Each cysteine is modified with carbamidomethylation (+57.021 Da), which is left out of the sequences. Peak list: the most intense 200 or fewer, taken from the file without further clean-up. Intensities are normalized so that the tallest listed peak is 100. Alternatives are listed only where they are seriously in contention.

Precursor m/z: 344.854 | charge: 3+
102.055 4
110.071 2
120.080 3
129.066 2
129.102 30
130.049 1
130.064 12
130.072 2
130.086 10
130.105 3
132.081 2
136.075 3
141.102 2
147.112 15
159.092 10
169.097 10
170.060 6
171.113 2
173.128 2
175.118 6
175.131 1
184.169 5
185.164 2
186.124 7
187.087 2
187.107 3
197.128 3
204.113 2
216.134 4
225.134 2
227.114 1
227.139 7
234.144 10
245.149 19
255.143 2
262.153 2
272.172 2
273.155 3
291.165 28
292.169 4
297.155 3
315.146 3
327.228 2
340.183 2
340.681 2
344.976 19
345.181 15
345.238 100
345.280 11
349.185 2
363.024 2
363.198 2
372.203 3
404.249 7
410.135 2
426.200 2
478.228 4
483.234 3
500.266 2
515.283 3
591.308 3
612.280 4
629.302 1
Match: GKWQELGSK
How sure: high, 99%
Next best: n/a
Chemical formula: C46H73N13O14 | Calculated monoisotopic mass: 1031.5400 Da | Bond coverage: 6 of 8 | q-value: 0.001 | Source protein: Myosin-binding protein C, fast-type (Mybpc2, Q5XKE0) | Protein's organism: Mus musculus | Order not fixed by the main ion series: G1-K2, Q4-E5
Interpreted peaks: {"102.055": "imm(E)", "129.102": "y1-H2O", "130.086": "y1-NH3", "147.112": "y1", "159.092": "imm(W)", "169.097": "b2-NH3", "171.113": "int LG", "186.124": "b2", "216.134": "y2-H2O", "234.144": "y2", "273.155": "y3-H2O", "291.165": "y3", "292.169": "y3+i", "315.146": "int WQ", "372.203": "b3", "404.249": "y4", "483.234": "b4-NH3", "515.283": "y5-H2O", "612.280": "b5-NH3", "629.302": "b5"}

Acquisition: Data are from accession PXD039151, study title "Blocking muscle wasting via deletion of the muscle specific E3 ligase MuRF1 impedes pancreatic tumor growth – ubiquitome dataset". Sample source (organism): Mus musculus. Conditions of this sample: material: tibialis anterior muscle (pooled); extract: diGly (K-ε-GG) ubiquitin remnant peptide enrichment. Digestion of the proteins employed trypsin. Instrument used: Orbitrap Fusion Lumos. Fragmentation used: HCD.